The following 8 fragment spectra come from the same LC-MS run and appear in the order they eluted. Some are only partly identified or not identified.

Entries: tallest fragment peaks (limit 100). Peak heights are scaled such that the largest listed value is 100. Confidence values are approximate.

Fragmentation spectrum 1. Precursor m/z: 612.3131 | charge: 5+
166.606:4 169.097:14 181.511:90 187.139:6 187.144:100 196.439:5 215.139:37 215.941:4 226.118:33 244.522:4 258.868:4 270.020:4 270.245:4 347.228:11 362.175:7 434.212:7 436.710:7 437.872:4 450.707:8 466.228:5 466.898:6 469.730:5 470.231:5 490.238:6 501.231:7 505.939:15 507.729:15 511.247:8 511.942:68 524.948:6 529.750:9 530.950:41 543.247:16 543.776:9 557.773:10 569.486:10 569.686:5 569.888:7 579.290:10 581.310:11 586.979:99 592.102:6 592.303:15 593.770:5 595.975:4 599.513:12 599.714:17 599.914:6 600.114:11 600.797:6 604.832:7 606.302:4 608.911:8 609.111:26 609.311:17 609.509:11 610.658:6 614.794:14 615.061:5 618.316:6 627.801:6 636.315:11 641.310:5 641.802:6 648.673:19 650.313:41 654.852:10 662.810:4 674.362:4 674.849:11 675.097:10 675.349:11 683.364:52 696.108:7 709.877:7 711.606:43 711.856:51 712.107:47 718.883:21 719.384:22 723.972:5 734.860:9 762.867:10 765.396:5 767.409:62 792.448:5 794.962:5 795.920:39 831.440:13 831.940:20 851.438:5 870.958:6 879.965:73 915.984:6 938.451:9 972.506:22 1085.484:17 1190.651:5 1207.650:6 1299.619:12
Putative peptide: TLM(ox)GAIHM(ox)NLGGAPAGPAGTGKTETTKDLSK
Conf.: confident
Lower-ranked matches: n/a
Calculated mass: 3056.5271 Da | Bonds covered: 17 of 30 | Precursor neutral mass: 3056.529 Da | Order not shown by the fragments: G4-A5, I6-N9, G21-E24, T25-D28, L29-K31
Interpreted peaks:
169.097,internal AP
187.144,a2
215.139,b2
226.118,internal GAP
347.228,y3
362.175,b3
490.238,b5
501.231,b9(2+)
511.942,y15(3+)
530.950,y16(3+)
557.773,b10(2+)
569.486,y29(5+)
569.686,y29(5+)+i
569.888,y29(5+)+2i
586.979,y18(3+)
592.102,y30(5+)
592.303,y30(5+)+i
599.513,parent-CH4SO(5+)
599.714,parent-CH4SO(5+)+i
599.914,parent-CH4SO(5+)+2i
600.114,parent-CH4SO(5+)+3i
608.911,parent-NH3(5+)
609.111,parent-NH3(5+)+i
609.311,parent-NH3(5+)+2i
609.509,parent-NH3(5+)+3i
610.658,y19(3+)
614.794,b12(2+)
641.310,b13-H2O(2+)
641.802,b13-NH3(2+)
648.673,y21(3+)
650.313,b13(2+)
654.852,y12(2+)
674.849,y13-NH3(2+)
675.349,y13-NH3(2+)+i
683.364,y13(2+)
709.877,y14-H2O(2+)
718.883,y14(2+)
719.384,y14(2+)+i
762.867,b16(2+)
767.409,y15(2+)
792.448,y7
795.920,y16(2+)
831.440,y17(2+)
831.940,y17(2+)+i
870.958,y18-H2O(2+)
879.965,y18(2+)
972.506,y21(2+)
1207.650,y11
1299.619,b13

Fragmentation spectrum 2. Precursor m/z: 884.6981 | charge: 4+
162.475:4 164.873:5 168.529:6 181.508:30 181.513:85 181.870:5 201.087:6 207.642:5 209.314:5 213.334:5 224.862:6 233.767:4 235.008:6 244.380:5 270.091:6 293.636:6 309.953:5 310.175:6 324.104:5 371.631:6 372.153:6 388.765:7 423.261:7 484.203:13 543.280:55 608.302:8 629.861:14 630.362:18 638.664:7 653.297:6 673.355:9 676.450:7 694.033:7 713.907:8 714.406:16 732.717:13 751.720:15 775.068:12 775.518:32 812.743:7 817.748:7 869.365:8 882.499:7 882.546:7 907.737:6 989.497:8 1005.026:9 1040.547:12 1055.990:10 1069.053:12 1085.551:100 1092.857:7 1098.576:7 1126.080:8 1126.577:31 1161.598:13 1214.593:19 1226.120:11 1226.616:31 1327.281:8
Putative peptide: KALHLIVPEQEPAPGAGGADGAGGGAEPTDVSYLYK
Conf.: probable
Lower-ranked matches: n/a
Calculated mass: 3534.7631 Da | Bonds covered: 13 of 35 | Organism: Chlamydomonas reinhardtii | Precursor neutral mass: 3534.763 Da | Order not shown by the fragments: K1-I6, P8-E11, P12-A13, P14-G21, P28-V31, S32-Y33, Y35-K36
Interpreted peaks:
201.087,internal AE
310.175,y2
423.261,y3
484.203,internal PEQE
543.280,y9(2+)
629.861,b11(2+)
630.362,b11(2+)+i
673.355,y5
676.450,b6
694.033,b22(3+)
713.907,b13(2+)
775.518,b7
817.748,b27(3+)
1005.026,b21(2+)
1040.547,b22(2+)
1069.053,b23(2+)
1085.551,y9
1126.080,b25(2+)
1161.598,b26(2+)
1214.593,y10
1226.120,b27(2+)
1226.616,b27(2+)+i

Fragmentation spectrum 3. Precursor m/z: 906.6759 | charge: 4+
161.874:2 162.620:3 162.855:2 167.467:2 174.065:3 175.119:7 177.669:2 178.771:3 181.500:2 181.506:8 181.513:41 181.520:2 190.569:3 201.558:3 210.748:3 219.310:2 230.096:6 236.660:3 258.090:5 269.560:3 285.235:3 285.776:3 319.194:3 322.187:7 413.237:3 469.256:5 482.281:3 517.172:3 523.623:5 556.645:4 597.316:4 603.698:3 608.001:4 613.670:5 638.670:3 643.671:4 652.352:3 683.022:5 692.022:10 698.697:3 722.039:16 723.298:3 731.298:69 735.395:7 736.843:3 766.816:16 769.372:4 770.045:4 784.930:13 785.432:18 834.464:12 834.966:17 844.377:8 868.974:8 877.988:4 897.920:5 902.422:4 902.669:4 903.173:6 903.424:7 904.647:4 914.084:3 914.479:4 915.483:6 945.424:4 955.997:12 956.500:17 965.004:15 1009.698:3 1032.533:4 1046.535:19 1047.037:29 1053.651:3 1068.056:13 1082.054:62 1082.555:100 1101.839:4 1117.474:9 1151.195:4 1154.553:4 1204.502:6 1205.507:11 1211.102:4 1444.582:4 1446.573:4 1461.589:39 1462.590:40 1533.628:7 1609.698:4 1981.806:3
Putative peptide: ARPAPLPETPRPGEVVC(cam)TYAPC(cam)SGDTSC(cam)QFFR
Conf.: probable
Lower-ranked matches: n/a
Calculated mass: 3622.6755 Da | Bonds covered: 15 of 31 | Organism: Chlamydomonas reinhardtii | Precursor neutral mass: 3622.674 Da | Order not shown by the fragments: A1-E14, P21-C22, G24-D25, S27-C28
Interpreted peaks:
175.119,y1
230.096,internal PC(cam)-CO
258.090,internal PC(cam)
322.187,y2
469.256,y3
517.172,internal PC(cam)SGD
523.623,b15(3+)
556.645,b16(3+)
597.316,y4
643.671,b18(3+)
731.298,y12(2+)
735.395,b14(2+)
766.816,y13(2+)
784.930,b15(2+)
785.432,b15(2+)+i
834.464,b16(2+)
834.966,b16(2+)+i
844.377,y6
902.422,parent-NH3(4+)
902.669,parent-NH3(4+)+i
914.479,b17(2+)
945.424,y7
955.997,b18-H2O(2+)
956.500,b18-H2O(2+)+i
965.004,b18(2+)
1046.535,b19(2+)
1047.037,b19(2+)+i
1082.054,b20(2+)
1082.555,b20(2+)+i
1117.474,y9
1204.502,y10
1461.589,y12
1462.590,y12+i

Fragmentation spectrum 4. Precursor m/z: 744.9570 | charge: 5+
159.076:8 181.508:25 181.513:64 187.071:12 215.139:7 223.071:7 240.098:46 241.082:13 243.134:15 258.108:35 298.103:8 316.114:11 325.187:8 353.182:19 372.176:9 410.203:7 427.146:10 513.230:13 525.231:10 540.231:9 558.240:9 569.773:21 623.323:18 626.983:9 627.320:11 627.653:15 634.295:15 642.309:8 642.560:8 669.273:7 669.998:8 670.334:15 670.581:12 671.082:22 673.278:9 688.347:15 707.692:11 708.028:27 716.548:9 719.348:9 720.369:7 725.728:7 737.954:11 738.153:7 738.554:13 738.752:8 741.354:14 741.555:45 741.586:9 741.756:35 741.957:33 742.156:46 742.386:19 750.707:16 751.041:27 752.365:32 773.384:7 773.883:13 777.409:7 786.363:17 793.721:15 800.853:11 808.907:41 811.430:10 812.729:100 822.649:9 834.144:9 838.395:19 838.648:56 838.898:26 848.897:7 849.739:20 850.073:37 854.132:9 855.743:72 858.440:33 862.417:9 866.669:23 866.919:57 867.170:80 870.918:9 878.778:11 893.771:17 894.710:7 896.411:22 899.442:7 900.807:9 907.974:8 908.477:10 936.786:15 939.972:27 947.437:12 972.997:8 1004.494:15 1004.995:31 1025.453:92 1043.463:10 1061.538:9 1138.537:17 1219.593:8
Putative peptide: EQLGDKGGEELEGEELEYVLEEGKLHSGM(ox)GSVTR
Conf.: probable
Lower-ranked matches: n/a
Calculated mass: 3719.7472 Da | Bonds covered: 14 of 33 | Organism: Chlamydomonas reinhardtii | Precursor neutral mass: 3719.749 Da | Order not shown by the fragments: E1-Q2, L3-E10, G23-L25, H26-R34
Interpreted peaks:
159.076,internal GE-CO
187.071,internal GE
215.139,internal EL-CO
240.098,b2-H2O
241.082,b2-NH3
243.134,internal EL
258.108,b2
298.103,internal GEE-H2O
316.114,internal GEE
353.182,b3-H2O
372.176,internal EEL
410.203,b4-H2O
513.230,b10-H2O(2+)
525.231,b5-H2O
569.773,b11-H2O(2+)
623.323,y12(2+)
626.983,y17(3+)
627.320,y17(3+)+i
627.653,y17(3+)+2i
634.295,b12-H2O(2+)
669.998,y18(3+)
670.334,y18(3+)+i
707.692,y19(3+)
708.028,y19(3+)+i
720.369,y14-CH4SO(2+)
741.354,parent-H2O(5+)
741.555,parent-NH3(5+)
741.756,parent-NH3(5+)+i
741.957,parent-NH3(5+)+2i
742.156,parent-NH3(5+)+3i
750.707,y20(3+)
751.041,y20(3+)+i
752.365,y14(2+)
793.721,y21(3+)
800.853,b15(2+)
808.907,y15(2+)
812.729,y22(3+)
855.743,y23(3+)
858.440,y16(2+)
896.411,b9-H2O
907.974,y17-CH4SO(2+)
908.477,y17-CH4SO(2+)+i
939.972,y17(2+)
947.437,y9
1004.494,y18(2+)
1004.995,y18(2+)+i
1025.453,b10-H2O
1043.463,b10
1138.537,b11-H2O

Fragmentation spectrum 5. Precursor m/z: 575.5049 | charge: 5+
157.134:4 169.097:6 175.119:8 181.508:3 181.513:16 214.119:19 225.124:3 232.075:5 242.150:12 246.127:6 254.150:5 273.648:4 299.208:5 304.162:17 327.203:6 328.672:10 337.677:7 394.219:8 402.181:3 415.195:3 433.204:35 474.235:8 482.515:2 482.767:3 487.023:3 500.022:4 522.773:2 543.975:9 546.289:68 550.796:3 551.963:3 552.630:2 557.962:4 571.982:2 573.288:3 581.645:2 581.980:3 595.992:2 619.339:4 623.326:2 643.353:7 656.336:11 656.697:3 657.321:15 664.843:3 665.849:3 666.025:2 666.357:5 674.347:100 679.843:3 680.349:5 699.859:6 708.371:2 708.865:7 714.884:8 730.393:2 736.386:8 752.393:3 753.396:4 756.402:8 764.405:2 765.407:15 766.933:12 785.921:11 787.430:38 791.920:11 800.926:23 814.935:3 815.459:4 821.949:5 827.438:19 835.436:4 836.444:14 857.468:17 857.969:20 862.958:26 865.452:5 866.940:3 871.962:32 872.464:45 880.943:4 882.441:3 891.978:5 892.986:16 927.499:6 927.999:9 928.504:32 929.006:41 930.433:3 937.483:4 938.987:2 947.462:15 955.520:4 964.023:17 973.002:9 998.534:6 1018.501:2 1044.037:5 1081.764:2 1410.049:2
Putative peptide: AAALGSGHVTVGEAHLVTALAC(cam)IQLEER
Conf.: confident
Lower-ranked matches: n/a
Calculated mass: 2872.4865 Da | Bonds covered: 18 of 27 | Organism: Chlamydomonas reinhardtii | Precursor neutral mass: 2872.488 Da | Order not shown by the fragments: G5-V9, G12-H15
Interpreted peaks:
175.119,y1
214.119,b3
232.075,internal AC(cam)
242.150,internal IQ
273.648,y4(2+)
299.208,a4
304.162,y2
327.203,b4
328.672,y5-H2O(2+)
337.677,y5(2+)
394.219,y6(2+)
402.181,internal C(cam)IQ
415.195,y3-H2O
433.204,y3
474.235,y7(2+)
482.767,b11(2+)
546.289,y4
557.962,b18(3+)
581.645,b19(3+)
581.980,b19(3+)+i
619.339,b20(3+)
656.336,y5-H2O
657.321,y5-NH3
674.347,y5
679.843,b15(2+)
680.349,b15(2+)+i
736.386,b16(2+)
764.405,b9
785.921,b17(2+)
787.430,y6
827.438,b18-H2O(2+)
836.444,b18(2+)
862.958,b19-H2O(2+)
865.452,b10
871.962,b19(2+)
872.464,b19(2+)+i
928.504,b20(2+)
929.006,b20(2+)+i
930.433,y7-NH3
947.462,y7
964.023,b21(2+)
1018.501,y8
1044.037,b22(2+)

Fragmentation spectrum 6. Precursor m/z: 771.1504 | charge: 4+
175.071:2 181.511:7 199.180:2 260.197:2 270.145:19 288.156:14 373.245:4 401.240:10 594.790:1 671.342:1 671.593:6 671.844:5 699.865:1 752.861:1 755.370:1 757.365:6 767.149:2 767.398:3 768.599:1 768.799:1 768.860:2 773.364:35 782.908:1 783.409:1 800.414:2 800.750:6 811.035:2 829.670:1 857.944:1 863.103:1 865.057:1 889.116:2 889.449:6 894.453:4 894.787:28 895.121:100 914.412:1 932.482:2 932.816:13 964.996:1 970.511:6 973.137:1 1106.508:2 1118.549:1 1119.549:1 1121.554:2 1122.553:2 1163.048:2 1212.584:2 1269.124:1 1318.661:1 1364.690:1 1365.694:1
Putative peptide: SSLIPADTRVDSYISINKDTASC(cam)DLVLK
Conf.: possible
Lower-ranked matches: n/a
Precursor neutral mass: 3080.572 Da
Interpreted peaks:
175.071,b2
260.197,y2
270.145,b3-H2O
288.156,b3
373.245,a4
401.240,b4
767.398,b8-H2O
894.453,y24(3+)
1121.554,y10
1122.553,y10+i

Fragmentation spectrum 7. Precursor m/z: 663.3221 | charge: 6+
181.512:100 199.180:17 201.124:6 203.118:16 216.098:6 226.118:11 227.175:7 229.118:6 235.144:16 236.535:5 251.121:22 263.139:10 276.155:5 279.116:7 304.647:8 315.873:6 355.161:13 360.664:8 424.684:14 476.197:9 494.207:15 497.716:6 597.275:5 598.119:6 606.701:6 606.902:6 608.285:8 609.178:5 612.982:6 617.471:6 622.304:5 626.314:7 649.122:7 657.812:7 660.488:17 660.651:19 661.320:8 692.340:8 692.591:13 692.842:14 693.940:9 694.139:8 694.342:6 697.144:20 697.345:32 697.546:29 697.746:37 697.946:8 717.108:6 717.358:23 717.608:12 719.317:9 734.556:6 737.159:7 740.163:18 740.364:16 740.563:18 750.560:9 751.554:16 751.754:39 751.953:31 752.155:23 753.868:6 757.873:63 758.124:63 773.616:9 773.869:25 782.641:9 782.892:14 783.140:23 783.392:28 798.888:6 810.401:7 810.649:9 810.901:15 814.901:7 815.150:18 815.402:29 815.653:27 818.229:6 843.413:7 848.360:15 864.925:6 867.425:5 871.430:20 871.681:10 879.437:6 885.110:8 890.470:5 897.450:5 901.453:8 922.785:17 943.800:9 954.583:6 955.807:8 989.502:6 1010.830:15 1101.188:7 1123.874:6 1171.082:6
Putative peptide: FMTNPQEVYVDDESKLTLHGLVQHYVM(ox)LHEEEK
Conf.: probable
Lower-ranked matches: n/a
Calculated mass: 3973.8866 Da | Bonds covered: 10 of 32 | Organism: Chlamydomonas reinhardtii | Precursor neutral mass: 3973.889 Da | Order not shown by the fragments: F1-M2, T3-N4, P5-Q6, V8-Y9, D11-T17, H19-H24, Y25-E31, E32-K33
Interpreted peaks:
251.121,a2
276.155,y2
279.116,b2
476.197,b4-H2O
494.207,b4
597.275,y9(2+)
622.304,y15(3+)
660.488,parent-NH3(6+)
660.651,parent-NH3(6+)+i
719.317,b6
848.360,b7
867.425,y7-CH4SO
922.785,y23(3+)
955.807,y24(3+)
989.502,y16(2+)

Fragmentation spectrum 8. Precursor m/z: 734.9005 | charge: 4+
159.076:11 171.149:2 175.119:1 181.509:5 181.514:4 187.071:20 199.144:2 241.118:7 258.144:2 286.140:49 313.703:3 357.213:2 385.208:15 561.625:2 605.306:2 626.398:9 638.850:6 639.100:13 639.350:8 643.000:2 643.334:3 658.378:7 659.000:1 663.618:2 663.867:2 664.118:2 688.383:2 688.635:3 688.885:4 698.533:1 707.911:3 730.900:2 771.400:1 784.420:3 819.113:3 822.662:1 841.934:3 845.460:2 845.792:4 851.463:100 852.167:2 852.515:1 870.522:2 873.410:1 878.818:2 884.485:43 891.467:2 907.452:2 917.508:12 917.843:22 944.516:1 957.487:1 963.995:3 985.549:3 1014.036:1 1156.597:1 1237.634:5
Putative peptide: DAVVPPLAIRPARVEDHDDMLPILQR
Conf.: probable
Lower-ranked matches: n/a
Calculated mass: 2935.5702 Da | Bonds covered: 9 of 25 | Organism: Chlamydomonas reinhardtii | Precursor neutral mass: 2935.573 Da | Order not shown by the fragments: D1-A2, P6-D16, H17-D18, M20-L21, P22-Q25
Interpreted peaks:
159.076,a2
171.149,internal VV-CO
175.119,y1
187.071,b2
199.144,internal VV
258.144,a3
286.140,b3
313.703,y5(2+)
357.213,a4
385.208,b4
626.398,y5
663.618,y23(4+)
663.867,y23(4+)+i
664.118,y23(4+)+2i
688.383,y24(4+)
688.635,y24(4+)+i
688.885,y24(4+)+2i
819.113,y21(3+)
851.463,y22(3+)
870.522,y7
884.485,y23(3+)
917.508,y24(3+)
917.843,y24(3+)+i
985.549,y8
1237.634,y10

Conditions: Organism of origin: Chlamydomonas reinhardtii. Sample conditions: strain: CC-4422 (dhc1b-3, mt+); genotype: dhc1b-3 temperature-sensitive dynein-2 heavy chain mutant; material: cilia; treatment: 34 °C for 10 hours, in situ DSSO cross-linking; medium: Tris-acetate-phosphate (TAP); extract: DSSO cross-linked peptides, size exclusion chromatography fraction; fraction: SEC A4. enzyme=trypsin. Measured on Orbitrap Eclipse.